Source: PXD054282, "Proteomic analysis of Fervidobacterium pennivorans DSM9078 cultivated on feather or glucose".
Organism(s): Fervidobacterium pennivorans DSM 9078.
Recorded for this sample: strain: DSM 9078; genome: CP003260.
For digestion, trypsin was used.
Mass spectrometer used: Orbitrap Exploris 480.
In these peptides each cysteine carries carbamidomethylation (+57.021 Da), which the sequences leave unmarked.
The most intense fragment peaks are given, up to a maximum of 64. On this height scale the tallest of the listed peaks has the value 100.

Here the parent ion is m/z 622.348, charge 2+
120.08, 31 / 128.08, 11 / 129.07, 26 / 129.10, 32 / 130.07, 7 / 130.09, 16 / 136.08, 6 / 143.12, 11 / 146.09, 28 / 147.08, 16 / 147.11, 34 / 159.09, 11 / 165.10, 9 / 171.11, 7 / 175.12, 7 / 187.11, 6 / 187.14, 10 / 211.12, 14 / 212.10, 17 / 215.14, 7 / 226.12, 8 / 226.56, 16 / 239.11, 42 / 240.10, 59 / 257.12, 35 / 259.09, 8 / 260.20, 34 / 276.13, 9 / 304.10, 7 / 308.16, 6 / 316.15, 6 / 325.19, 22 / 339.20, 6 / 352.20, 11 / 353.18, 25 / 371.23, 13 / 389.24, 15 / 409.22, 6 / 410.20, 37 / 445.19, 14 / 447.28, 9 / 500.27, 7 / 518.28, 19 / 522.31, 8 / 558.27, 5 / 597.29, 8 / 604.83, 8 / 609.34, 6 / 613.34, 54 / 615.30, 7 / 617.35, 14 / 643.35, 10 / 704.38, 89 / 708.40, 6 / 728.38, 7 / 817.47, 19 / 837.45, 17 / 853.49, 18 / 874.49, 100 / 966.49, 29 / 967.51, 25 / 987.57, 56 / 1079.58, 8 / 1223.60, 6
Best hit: QQIGISVEELK
Estimated confidence: firm
Elemental formula: C54H94N14O19
Monoisotopic mass: 1242.6820 Da
Bonds covered: 9 of 10
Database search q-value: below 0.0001
Organism: Fervidobacterium pennivorans
Neutral mass: 1242.681 Da
Residues whose order the peaks leave open: none
Interpreted peaks:
- y1, 147.11
- y2, 260.20
- y3, 389.24
- y4, 518.28
- y5, 617.35
- y6, 704.38
- y7, 817.47
- y8, 874.49
- y9, 987.57
- b2, 257.12
- y1-H2O, 129.10
- y1-NH3, 130.09
- y3-H2O, 371.23
- y4-H2O, 500.27
- b2-H2O, 239.11
- b2-NH3, 240.10
- b3-H2O, 352.20
- b3-NH3, 353.18
- b4-H2O, 409.22
- b4-NH3, 410.20
- b5-H2O, 522.31
- b6-H2O, 609.34
- b7-H2O, 708.40
- b8-H2O, 837.45
- b9-H2O, 966.49
- b10-H2O, 1079.58
- precursor-H2O^2, 613.34
- IG-CO internal, 143.12
- IG internal, 171.11
- SV internal, 187.11
- EE internal, 259.09
- SVE internal, 316.15
- SVEE internal, 445.19